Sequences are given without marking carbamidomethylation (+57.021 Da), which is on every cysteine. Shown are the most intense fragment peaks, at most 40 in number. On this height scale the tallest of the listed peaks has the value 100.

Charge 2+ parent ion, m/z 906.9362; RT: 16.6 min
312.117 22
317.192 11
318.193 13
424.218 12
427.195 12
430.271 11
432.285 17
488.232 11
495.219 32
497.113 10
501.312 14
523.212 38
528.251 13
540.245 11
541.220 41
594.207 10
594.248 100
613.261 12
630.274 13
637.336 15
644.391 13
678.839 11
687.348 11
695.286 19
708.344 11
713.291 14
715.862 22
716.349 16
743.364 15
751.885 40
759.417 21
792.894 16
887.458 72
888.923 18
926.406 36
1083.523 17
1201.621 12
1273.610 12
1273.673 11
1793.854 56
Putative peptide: (pyro)-QAEAGTATNVEDAAAIAAR (prob. 99%)
Modifications: cyclisation to pyroglutamate on the N-terminus | Elemental formula: C74H121N23O30 | Monoisotopic mass: 1811.8650 Da | Precursor error: -3.9 ppm | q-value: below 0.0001 | Order not fixed by the main ion series: Q1-E3, N9-V10, E11-A14, A17-R19
Fragment ions:
312.117  b_3
317.192  y_3
430.271  y_4
501.312  y_5
523.212  b_6-H2O
541.220  b_6
594.248  b_7-H2O
678.839  y_14-NH3 2+
687.348  y_14 2+
695.286  b_8-H2O
713.291  b_8
715.862  y_15 2+
887.458  y_9
926.406  b_10
1083.523  y_11-NH3
1201.621  y_12

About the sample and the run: The sample derives from Akkermansia muciniphila ATCC BAA-835. Digestion enzyme: trypsin. Analysis was carried out on timsTOF Pro.